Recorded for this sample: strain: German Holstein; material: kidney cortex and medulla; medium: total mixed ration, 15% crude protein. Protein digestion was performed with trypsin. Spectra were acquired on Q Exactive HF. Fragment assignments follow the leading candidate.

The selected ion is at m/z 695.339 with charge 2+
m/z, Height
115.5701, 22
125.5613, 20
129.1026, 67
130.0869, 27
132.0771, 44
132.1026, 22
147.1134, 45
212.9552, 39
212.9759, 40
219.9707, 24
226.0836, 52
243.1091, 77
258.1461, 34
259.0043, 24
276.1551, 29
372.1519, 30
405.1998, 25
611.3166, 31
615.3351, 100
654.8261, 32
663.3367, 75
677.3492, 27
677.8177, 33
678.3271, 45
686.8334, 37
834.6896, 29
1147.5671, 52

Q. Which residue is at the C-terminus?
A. Lysine, symbol K.

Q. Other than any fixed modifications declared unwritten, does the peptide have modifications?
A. Yes. The peptide carries the following: oxidation on M5.

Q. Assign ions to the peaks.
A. 147.1134 [y_1], 276.1551 [y_2], 405.1998 [y_3], 615.3351 [y_5], 1147.5671 [y_9], 243.1091 [b_2], 372.1519 [b_3], 129.1026 [y_1-H2O], 130.0869 [y_1-NH3], 258.1461 [y_2-H2O], 226.0836 [b_2-NH3], 663.3367 [precursor-CH4SO++]

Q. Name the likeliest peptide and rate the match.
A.
#1 NQEQM[Oxidation]KPLEEK, 99%

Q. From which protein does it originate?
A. 26S proteasome regulatory subunit 4 (PSMC1, A4FUZ3), residues 81 to 91.